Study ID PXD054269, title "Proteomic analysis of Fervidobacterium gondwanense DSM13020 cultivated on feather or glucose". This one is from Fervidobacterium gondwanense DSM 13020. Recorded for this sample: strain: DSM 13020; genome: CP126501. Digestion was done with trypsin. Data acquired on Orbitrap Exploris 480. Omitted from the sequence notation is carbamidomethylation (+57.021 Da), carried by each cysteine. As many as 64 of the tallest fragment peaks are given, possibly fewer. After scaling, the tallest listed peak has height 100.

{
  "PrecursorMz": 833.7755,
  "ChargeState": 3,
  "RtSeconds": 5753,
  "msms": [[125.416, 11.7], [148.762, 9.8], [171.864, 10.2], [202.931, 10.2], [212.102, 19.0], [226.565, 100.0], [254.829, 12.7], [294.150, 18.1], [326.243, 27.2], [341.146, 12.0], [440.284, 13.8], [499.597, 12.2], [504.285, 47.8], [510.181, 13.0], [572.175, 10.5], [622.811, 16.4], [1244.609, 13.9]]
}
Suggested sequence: IVLLVM(ox)DGIGDLPNEEGLTPLM(ox)K, probability 0.60
Measured neutral mass: 2498.305 Da
Assignments:
y(2): 294.15
y(4): 504.29
y(11): 1244.61
y(11)^2: 622.81
b(3): 326.24
y(4)-64: 440.28
internal PNE: 341.15